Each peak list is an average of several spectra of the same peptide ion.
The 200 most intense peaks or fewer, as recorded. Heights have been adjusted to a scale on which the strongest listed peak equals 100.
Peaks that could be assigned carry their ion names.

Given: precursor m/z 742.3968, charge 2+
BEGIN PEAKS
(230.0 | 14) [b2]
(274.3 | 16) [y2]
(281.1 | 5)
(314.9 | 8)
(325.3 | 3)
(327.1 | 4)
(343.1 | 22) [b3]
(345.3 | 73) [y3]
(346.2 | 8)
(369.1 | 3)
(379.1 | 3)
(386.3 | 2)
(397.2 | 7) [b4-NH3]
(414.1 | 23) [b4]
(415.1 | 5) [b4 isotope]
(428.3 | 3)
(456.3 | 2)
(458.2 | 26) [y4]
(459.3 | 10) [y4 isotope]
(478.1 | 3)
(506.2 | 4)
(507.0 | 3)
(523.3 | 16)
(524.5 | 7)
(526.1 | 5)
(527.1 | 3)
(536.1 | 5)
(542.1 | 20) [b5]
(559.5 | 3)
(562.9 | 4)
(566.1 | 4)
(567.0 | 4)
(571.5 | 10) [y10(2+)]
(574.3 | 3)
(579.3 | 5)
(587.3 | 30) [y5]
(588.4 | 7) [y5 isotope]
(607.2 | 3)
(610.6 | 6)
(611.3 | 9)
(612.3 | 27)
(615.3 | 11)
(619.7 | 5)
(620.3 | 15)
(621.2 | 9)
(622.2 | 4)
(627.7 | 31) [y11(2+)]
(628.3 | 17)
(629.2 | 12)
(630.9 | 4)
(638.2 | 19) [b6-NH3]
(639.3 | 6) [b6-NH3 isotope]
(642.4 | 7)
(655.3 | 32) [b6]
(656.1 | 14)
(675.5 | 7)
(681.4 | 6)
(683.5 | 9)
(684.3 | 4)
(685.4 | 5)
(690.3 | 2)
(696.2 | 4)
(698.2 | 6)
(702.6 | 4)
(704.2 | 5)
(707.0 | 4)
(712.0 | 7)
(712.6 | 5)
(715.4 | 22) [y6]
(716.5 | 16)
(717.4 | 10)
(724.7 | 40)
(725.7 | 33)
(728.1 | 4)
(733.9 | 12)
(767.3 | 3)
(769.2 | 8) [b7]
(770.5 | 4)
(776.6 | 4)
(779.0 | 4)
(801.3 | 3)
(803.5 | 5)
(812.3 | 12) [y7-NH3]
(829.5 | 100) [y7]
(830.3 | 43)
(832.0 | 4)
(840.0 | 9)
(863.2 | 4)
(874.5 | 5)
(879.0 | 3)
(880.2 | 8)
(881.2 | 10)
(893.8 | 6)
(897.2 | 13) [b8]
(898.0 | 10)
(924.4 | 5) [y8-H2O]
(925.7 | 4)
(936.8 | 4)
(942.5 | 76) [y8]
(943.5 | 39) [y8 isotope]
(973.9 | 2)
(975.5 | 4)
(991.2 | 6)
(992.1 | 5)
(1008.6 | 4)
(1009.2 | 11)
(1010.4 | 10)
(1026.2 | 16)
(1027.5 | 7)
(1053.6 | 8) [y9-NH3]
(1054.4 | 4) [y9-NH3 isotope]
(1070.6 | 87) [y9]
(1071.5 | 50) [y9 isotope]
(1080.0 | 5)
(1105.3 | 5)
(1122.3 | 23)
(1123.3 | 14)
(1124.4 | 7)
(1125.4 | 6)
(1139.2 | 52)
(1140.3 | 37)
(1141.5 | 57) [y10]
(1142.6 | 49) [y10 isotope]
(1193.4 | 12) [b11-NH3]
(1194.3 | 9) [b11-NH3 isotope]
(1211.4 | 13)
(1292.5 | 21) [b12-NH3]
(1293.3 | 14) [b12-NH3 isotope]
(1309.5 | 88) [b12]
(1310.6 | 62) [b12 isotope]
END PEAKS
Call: DNIAQLNQEIAVR
Confidence in the match: very high, 99%
Other contenders: n/a
Modifications: none
Molecular formula: C62H106N20O22
Theoretical neutral mass: 1482.7791 Da
Intensity explained: 58%
Organism: Escherichia coli

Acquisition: The origin of the sample is Escherichia coli. How were the ions fragmented? By CID. Low-resolution MS/MS; allow 0.5 m/z on fragment masses.